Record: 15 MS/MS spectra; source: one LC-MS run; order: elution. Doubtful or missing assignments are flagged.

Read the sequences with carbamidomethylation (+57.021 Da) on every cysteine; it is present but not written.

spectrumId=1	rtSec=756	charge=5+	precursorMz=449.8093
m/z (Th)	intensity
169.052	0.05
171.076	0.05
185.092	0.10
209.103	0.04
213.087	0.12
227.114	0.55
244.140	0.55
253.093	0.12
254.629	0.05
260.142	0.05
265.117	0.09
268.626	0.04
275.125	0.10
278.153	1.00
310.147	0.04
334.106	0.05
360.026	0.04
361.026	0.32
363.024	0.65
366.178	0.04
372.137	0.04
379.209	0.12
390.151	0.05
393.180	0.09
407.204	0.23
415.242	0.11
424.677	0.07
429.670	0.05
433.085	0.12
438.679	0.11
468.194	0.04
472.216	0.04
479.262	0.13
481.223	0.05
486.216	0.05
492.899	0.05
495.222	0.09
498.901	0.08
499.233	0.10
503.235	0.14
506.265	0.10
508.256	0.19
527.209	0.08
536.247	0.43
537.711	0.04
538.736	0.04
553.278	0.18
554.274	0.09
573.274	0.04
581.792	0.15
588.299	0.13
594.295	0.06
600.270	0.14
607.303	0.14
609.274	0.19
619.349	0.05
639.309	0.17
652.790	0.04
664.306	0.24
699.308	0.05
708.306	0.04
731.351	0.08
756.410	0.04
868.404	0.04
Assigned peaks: [(278.15, "y2"), (393.18, "y3"), (506.27, "y4"), (619.35, "y5"), (756.41, "y6"), (573.27, "y9 2+"), (498.90, "y12 3+"), (244.14, "b2"), (407.20, "b3"), (536.25, "b4"), (268.63, "b4 2+"), (664.31, "b5"), (260.14, "y2-H2O"), (227.11, "b2-NH3"), (379.21, "a3"), (185.09, "internal SP"), (213.09, "internal PD"), (253.09, "internal DH"), (275.13, "internal HH"), (366.18, "internal DHL"), (390.15, "internal DHH"), (479.26, "internal DHLI"), (503.24, "internal HDHL"), (527.21, "internal DHHH"), (499.23, "y12 3+ iso1")]
Peptide call: SRYEQSPDHHHDHLIDMK - very high

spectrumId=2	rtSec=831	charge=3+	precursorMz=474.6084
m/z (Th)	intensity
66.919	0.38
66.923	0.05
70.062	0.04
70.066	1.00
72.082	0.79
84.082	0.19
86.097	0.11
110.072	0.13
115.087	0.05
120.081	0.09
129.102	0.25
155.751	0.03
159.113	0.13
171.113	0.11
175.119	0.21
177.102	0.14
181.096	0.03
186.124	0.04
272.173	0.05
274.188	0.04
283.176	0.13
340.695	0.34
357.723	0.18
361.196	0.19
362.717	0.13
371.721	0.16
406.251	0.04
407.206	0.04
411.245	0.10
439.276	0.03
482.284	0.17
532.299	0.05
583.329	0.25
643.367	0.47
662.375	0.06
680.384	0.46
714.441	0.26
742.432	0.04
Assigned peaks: [(175.12, "y1"), (274.19, "y2"), (411.25, "y3"), (482.28, "y4"), (583.33, "y5"), (680.38, "y6"), (340.70, "y6 2+"), (361.20, "b3"), (643.37, "b6"), (742.43, "b7"), (371.72, "b7 2+"), (662.38, "y6-H2O"), (362.72, "b7-H2O 2+"), (177.10, "a2"), (714.44, "a7"), (186.12, "internal GK"), (283.18, "internal PGK"), (407.21, "internal PTAH"), (439.28, "internal RPGK"), (70.07, "imm P"), (72.08, "imm V"), (84.08, "imm K-NH3"), (110.07, "imm H"), (120.08, "imm F")]
Peptide call: GFRPGKVPTAHVR - very high

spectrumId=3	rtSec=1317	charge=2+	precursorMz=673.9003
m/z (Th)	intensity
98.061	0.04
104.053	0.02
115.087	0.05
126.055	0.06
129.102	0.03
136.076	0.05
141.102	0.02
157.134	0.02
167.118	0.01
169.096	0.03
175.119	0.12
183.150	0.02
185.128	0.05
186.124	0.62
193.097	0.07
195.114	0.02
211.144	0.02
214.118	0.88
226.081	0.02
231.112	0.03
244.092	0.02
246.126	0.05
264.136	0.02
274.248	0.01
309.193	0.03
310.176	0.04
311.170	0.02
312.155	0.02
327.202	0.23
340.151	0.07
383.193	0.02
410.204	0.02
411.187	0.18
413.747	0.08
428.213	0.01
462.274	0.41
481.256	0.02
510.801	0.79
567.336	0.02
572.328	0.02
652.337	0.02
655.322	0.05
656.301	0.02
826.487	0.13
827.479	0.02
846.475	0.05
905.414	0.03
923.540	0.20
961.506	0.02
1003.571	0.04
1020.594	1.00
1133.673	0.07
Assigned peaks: [(175.12, "y1"), (826.49, "y7"), (413.75, "y7 2+"), (923.54, "y8"), (462.27, "y8 2+"), (1020.59, "y9"), (510.80, "y9 2+"), (1133.67, "y10"), (214.12, "b2"), (327.20, "b3"), (1003.57, "y9-NH3"), (309.19, "b3-H2O"), (310.18, "b3-NH3"), (186.12, "a2"), (157.13, "internal AL-CO"), (167.12, "internal PP-CO"), (183.15, "internal IP-CO"), (185.13, "internal AL"), (195.11, "internal PP"), (211.14, "internal IP")]
Peptide call: NVIPPPNQALKR - high

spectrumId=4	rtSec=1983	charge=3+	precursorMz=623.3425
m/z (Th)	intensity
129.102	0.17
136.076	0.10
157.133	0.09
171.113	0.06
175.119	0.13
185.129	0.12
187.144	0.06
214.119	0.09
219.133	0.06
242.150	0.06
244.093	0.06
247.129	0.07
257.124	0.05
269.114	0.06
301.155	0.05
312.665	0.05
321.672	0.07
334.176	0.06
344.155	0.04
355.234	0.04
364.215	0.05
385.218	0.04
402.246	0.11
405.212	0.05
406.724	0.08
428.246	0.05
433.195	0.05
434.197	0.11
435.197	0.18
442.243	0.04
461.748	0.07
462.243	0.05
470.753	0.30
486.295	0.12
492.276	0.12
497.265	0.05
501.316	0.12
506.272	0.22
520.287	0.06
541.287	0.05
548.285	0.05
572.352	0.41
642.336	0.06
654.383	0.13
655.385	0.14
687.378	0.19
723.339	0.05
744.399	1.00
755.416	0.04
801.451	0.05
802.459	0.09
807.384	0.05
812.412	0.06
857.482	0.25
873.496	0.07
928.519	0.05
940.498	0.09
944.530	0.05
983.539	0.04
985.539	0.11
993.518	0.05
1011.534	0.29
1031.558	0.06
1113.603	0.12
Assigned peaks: [(175.12, "y1"), (402.25, "y3"), (501.32, "y4"), (572.35, "y5"), (687.38, "y6"), (744.40, "y7"), (857.48, "y8"), (928.52, "y9"), (985.54, "y10"), (1113.60, "y12"), (541.29, "b5"), (642.34, "b6"), (321.67, "b6 2+"), (755.42, "b7"), (406.72, "b8 2+"), (442.24, "b9 2+"), (940.50, "b10"), (470.75, "b10 2+"), (1011.53, "b11"), (506.27, "b11 2+"), (385.22, "y3-NH3"), (312.67, "b6-H2O 2+"), (461.75, "b10-H2O 2+"), (462.24, "b10-NH3 2+"), (993.52, "b11-H2O"), (497.27, "b11-H2O 2+"), (983.54, "a11"), (157.13, "internal AI-CO"), (171.11, "internal IG"), (185.13, "internal AI"), (214.12, "internal VN"), (242.15, "internal IGA"), (244.09, "internal GDA"), (257.12, "internal GAGA")]
Peptide call: KAFGHTIGAGAIGDAVNIR - very high

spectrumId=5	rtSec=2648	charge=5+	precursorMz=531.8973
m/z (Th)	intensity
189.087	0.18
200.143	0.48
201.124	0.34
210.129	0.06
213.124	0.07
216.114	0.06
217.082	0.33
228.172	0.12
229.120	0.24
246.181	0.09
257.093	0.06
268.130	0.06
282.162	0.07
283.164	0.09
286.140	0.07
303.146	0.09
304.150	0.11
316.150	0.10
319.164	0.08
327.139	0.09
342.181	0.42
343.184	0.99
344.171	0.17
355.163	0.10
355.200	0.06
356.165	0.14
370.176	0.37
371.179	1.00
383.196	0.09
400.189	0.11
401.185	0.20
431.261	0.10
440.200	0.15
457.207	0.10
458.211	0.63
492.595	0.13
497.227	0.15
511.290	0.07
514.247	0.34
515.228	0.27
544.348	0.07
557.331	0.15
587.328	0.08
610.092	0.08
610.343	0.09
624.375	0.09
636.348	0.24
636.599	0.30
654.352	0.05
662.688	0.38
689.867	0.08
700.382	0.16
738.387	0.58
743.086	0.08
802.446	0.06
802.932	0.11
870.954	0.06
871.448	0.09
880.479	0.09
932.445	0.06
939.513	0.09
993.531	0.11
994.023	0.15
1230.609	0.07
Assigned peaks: [(246.18, "y2"), (431.26, "y4"), (544.35, "y5"), (654.35, "y11 2+"), (689.87, "y12 2+"), (738.39, "y13 2+"), (492.60, "y13 3+"), (802.45, "y14 2+"), (880.48, "y16 2+"), (587.33, "y16 3+"), (993.53, "y18 2+"), (662.69, "y18 3+"), (700.38, "y19 3+"), (743.09, "y20 3+"), (201.12, "b2"), (557.33, "b5"), (228.17, "y2-H2O"), (268.13, "internal EGV-H2O"), (286.14, "internal EGV"), (316.15, "internal SEV"), (383.20, "internal PEGV"), (511.29, "internal PEGVK")]
Peptide call: ISEVKLPEGVKPAMDRDFVIANVK - very high

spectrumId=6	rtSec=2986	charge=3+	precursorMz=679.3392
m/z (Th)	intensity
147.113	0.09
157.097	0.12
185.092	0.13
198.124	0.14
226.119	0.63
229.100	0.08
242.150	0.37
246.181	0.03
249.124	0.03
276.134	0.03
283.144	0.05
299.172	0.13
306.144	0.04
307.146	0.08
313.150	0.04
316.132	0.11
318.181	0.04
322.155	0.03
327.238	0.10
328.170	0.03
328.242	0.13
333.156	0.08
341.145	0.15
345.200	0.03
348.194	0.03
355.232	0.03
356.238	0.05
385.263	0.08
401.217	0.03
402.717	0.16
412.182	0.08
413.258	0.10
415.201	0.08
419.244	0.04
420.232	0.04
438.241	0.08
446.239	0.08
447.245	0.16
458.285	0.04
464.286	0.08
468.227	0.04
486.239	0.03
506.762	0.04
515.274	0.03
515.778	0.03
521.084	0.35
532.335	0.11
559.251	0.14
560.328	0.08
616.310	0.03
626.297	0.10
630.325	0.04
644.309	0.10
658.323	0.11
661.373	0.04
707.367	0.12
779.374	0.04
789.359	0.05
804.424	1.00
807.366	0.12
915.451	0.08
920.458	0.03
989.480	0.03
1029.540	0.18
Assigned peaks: [(147.11, "y1"), (246.18, "y2"), (464.29, "y4"), (707.37, "y7"), (804.42, "y8"), (402.72, "y8 2+"), (1029.54, "y10"), (515.27, "y10 2+"), (185.09, "b2"), (316.13, "b3"), (415.20, "b4"), (644.31, "b7"), (807.37, "b8"), (920.46, "b9"), (915.45, "y9-NH3"), (506.76, "y10-NH3 2+"), (626.30, "b7-H2O"), (789.36, "b8-H2O"), (989.48, "b10-H2O"), (157.10, "a2"), (616.31, "a7"), (779.37, "a8"), (226.12, "internal PGA"), (313.15, "internal SPQ"), (318.18, "internal AFV"), (328.17, "internal PMV"), (341.15, "internal PGAD"), (348.19, "internal AYL"), (412.18, "internal PGADA"), (486.24, "internal PMVGT"), (559.25, "internal PGADAF"), (515.78, "y10 2+ iso1")]
Peptide call: SPMVGTAYLSPQPGADAFVK - high

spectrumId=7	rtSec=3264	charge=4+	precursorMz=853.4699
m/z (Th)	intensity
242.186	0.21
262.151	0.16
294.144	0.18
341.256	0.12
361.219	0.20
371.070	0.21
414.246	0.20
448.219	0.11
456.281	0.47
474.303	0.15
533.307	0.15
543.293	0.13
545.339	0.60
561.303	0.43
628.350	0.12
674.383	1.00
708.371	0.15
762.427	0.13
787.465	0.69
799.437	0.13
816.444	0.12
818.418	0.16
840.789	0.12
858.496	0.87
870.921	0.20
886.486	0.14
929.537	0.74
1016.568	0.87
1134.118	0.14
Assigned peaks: [(262.15, "y2"), (361.22, "y3"), (474.30, "y4"), (545.34, "y5"), (674.38, "y6"), (787.47, "y7"), (858.50, "y8"), (929.54, "y9"), (1016.57, "y10"), (242.19, "b2"), (341.26, "b3"), (456.28, "b4"), (1134.12, "b22 2+")]
Peptide call: IKVDPAPDEILLKPHASGLSANQSAALEALVSR - high

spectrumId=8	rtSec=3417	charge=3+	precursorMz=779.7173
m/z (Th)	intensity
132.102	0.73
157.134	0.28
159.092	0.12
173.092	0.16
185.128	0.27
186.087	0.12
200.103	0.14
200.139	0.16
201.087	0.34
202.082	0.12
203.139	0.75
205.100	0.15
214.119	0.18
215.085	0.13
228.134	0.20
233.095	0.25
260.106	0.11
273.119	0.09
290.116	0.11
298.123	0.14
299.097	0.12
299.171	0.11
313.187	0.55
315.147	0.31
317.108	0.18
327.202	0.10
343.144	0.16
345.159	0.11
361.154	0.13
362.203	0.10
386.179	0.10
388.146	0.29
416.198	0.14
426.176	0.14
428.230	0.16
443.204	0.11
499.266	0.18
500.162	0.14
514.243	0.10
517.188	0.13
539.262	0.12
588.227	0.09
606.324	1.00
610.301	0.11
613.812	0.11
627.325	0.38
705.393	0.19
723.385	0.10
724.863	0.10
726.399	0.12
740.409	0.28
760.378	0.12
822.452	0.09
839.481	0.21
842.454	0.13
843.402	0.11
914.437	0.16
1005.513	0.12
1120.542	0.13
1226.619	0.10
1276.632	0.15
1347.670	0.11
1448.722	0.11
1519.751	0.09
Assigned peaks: [(362.20, "y4"), (606.32, "y6"), (705.39, "y7"), (842.45, "y8"), (1005.51, "y9"), (1120.54, "y10"), (1276.63, "y12"), (1347.67, "y13"), (1448.72, "y14"), (724.86, "y14 2+"), (1519.75, "y15"), (760.38, "y15 2+"), (260.11, "b3"), (361.15, "b4"), (173.09, "y4-NH3 2+"), (343.14, "b4-H2O"), (228.13, "internal AGV"), (290.12, "internal GMT"), (299.17, "internal NLA"), (327.20, "internal VNL"), (345.16, "internal MVN")]
Peptide call: AGMTMVNLATAGVDYHVPFGGTK - very high

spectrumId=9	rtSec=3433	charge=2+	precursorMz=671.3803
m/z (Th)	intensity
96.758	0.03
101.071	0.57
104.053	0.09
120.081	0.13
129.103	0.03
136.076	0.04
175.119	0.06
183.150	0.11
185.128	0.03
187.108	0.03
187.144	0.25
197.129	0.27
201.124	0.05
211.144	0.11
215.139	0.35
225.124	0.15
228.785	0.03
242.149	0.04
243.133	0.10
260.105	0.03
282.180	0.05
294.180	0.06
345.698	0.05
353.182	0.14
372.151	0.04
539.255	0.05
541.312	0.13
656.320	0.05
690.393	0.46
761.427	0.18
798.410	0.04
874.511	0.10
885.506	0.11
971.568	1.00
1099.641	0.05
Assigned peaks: [(175.12, "y1"), (690.39, "y6"), (345.70, "y6 2+"), (761.43, "y7"), (874.51, "y8"), (971.57, "y9"), (1099.64, "y10"), (243.13, "b2"), (541.31, "y10-H2O 2+"), (225.12, "b2-H2O"), (353.18, "b3-H2O"), (215.14, "a2"), (183.15, "internal PL-CO"), (185.13, "internal LA"), (211.14, "internal PL"), (242.15, "internal IQ"), (282.18, "internal PLA"), (101.07, "imm Q"), (120.08, "imm F")]
Peptide call: EIQPLAPFLASR - very high

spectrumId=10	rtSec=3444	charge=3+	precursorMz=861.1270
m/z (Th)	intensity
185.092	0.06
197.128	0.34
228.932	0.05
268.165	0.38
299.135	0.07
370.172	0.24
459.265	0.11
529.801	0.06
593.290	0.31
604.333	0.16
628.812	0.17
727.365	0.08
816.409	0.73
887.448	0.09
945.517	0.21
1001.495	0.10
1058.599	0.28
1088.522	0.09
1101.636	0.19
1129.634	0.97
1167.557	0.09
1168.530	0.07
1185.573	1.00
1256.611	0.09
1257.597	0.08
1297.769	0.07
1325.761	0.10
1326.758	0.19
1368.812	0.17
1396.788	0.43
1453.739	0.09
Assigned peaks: [(604.33, "y6"), (816.41, "y8"), (887.45, "y9"), (1001.50, "y10"), (1088.52, "y11"), (1185.57, "y12"), (593.29, "y12 2+"), (1256.61, "y13"), (628.81, "y13 2+"), (945.52, "b9"), (1058.60, "b10"), (529.80, "b10 2+"), (1129.63, "b11"), (1325.76, "b13"), (1396.79, "b14"), (1167.56, "y12-H2O"), (1101.64, "a11"), (1297.77, "a13"), (185.09, "internal PS"), (197.13, "internal PV"), (268.17, "internal APV"), (299.14, "internal PSN"), (370.17, "internal APSN")]
Peptide call: AALSAIRDFIAPVAPSNAPDLSEGAK - high

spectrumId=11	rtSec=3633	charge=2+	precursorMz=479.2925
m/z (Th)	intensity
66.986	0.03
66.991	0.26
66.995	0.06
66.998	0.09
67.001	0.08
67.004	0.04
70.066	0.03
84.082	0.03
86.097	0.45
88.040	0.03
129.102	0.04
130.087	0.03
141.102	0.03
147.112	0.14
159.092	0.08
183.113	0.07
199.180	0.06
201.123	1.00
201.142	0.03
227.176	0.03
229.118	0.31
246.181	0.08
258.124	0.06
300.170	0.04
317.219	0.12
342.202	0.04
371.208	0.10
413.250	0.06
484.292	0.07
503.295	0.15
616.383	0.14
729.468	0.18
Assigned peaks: [(147.11, "y1"), (246.18, "y2"), (317.22, "y3"), (503.30, "y4"), (616.38, "y5"), (729.47, "y6"), (229.12, "b2"), (342.20, "b3"), (129.10, "y1-H2O"), (130.09, "y1-NH3"), (88.04, "a1"), (201.12, "a2"), (199.18, "internal LL-CO"), (227.18, "internal LL"), (258.12, "internal WA"), (300.17, "internal LW"), (371.21, "internal LWA"), (484.29, "internal LLWA"), (84.08, "imm K-NH3"), (86.10, "imm L/I"), (159.09, "imm W")]
Peptide call: DLLLWAVK - very high

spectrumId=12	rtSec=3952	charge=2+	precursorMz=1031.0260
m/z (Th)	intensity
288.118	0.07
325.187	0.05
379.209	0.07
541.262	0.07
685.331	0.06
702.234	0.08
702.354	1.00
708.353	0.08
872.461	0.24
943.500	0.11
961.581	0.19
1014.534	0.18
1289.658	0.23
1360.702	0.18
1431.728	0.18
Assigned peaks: [(379.21, "y3"), (702.35, "y6"), (872.46, "y8"), (943.50, "y9"), (1014.53, "y10"), (1289.66, "y12"), (1360.70, "y13"), (1431.73, "y14"), (685.33, "y6-NH3"), (541.26, "b6-H2O"), (288.12, "internal SEA")]
Peptide call: SLSEAAAAAFQAAGLPPEFGR - high

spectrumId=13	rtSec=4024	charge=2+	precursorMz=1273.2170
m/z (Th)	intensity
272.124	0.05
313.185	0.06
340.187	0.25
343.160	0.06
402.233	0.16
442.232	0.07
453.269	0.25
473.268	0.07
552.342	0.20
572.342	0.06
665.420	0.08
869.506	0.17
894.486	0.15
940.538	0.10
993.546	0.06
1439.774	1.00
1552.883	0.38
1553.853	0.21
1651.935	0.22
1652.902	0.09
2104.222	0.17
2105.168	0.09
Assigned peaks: [(402.23, "y4"), (473.27, "y5"), (572.34, "y6"), (869.51, "y9"), (940.54, "y10"), (1439.77, "y15"), (1552.88, "y16"), (1651.94, "y17"), (2104.22, "y21"), (313.19, "b4"), (442.23, "b5"), (894.49, "b9"), (993.55, "b10"), (272.12, "internal AAE"), (340.19, "internal EPI"), (453.27, "internal PIEI"), (552.34, "internal PIEIV"), (665.42, "internal PIEIVL")]
Peptide call: AVAAEPIEIVLPVSTDAPTVVAPSAK - high

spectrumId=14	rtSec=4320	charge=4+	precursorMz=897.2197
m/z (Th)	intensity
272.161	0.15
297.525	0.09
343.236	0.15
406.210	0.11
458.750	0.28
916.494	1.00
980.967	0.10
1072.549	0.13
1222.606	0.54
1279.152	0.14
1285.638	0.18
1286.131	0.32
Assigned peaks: [(406.21, "y4"), (916.49, "y9"), (458.75, "y9 2+"), (1285.64, "y24 2+"), (1072.55, "y30 3+"), (272.16, "b3"), (1222.61, "b23 2+"), (1279.15, "b24 2+"), (1286.13, "y24 2+ iso1")]
Peptide call: TIGVLGVTFKPNTDDMRDAPSLDILPALQTMGAK - low

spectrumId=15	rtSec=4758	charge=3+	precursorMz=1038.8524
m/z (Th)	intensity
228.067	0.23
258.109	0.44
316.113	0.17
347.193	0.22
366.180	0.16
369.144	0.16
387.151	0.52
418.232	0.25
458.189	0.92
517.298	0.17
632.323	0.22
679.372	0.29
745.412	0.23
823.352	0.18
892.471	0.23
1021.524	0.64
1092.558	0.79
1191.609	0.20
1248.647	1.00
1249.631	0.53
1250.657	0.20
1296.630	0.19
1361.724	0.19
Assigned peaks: [(347.19, "y3"), (418.23, "y4"), (517.30, "y5"), (632.32, "y6"), (745.41, "y7"), (892.47, "y8"), (1021.52, "y9"), (1092.56, "y10"), (1191.61, "y11"), (1248.65, "y12"), (1361.72, "y13"), (316.11, "b3"), (387.15, "b4"), (458.19, "b5"), (369.14, "b4-H2O"), (823.35, "b10-H2O"), (258.11, "internal ADA")]
Peptide call: EADAAPAGSAPVVMGEATGALGVAEFIDVAAEK - high

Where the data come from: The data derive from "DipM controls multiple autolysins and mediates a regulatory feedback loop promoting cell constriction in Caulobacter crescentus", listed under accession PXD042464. The sample under study is from Caulobacter vibrioides. Sample details: strain: NA1000 derivative; material: cells; extract: anti-FLAG co-immunoprecipitation after formaldehyde crosslinking. The protease here was trypsin. How were the spectra acquired? On Q Exactive Plus, using HCD.